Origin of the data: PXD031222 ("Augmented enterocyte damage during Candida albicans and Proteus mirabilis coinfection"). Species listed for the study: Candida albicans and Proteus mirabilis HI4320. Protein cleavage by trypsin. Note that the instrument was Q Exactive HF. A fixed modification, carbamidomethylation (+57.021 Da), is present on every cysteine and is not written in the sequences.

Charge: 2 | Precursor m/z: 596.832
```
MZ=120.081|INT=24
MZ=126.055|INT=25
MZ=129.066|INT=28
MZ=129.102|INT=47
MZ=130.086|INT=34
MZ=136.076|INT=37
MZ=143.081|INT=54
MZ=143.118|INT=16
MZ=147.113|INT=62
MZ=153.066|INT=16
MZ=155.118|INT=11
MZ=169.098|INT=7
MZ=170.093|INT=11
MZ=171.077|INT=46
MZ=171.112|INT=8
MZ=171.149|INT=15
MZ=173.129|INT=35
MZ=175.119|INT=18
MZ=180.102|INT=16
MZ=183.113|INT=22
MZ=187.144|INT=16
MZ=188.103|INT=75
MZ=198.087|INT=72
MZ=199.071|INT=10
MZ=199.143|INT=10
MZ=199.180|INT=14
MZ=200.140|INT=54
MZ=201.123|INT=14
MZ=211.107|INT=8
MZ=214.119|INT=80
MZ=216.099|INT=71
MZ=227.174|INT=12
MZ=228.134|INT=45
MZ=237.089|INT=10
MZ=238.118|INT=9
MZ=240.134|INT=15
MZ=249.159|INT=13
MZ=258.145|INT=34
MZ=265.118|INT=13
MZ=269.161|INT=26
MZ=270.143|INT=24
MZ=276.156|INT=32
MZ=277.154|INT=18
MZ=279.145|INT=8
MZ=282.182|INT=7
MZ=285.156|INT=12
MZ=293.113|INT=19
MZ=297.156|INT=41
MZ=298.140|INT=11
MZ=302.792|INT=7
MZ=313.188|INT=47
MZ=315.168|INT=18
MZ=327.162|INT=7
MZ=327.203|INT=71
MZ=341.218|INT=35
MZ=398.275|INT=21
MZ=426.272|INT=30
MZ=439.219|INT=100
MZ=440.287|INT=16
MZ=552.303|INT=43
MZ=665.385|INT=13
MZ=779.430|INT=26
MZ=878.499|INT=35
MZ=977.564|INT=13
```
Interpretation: NTVVNIIYEK
Chance of being right: 99%
Elemental formula: C54H89N13O17
Matched intensity: 75%
From protein: Phage protein (PMI0516, B4EV49)
Taxon: Proteus mirabilis
Assigned peaks: {"129.10": "y1-H2O", "130.09": "y1-NH3", "136.08": "Y immonium", "147.11": "y1", "171.15": "VV-CO internal", "173.13": "TV-CO internal", "183.11": "TV-H2O internal", "188.10": "a2", "198.09": "b2-H2O", "199.07": "b2-NH3", "199.14": "VV internal", "199.18": "II-CO internal", "200.14": "NI-CO internal", "201.12": "TV internal", "214.12": "VN internal", "216.10": "b2", "227.17": "II internal", "228.13": "NI internal", "249.16": "IY-CO internal", "258.15": "y2-H2O", "265.12": "YE-CO internal", "276.16": "y2", "277.15": "IY internal", "293.11": "YE internal", "297.16": "b3-H2O", "298.14": "b3-NH3", "313.19": "VVN internal", "315.17": "b3", "327.20": "VNI internal", "341.22": "NII internal", "426.27": "VVNI internal", "439.22": "y3", "440.29": "VNII internal", "552.30": "y4", "665.39": "y5", "779.43": "y6", "878.50": "y7", "977.56": "y8"}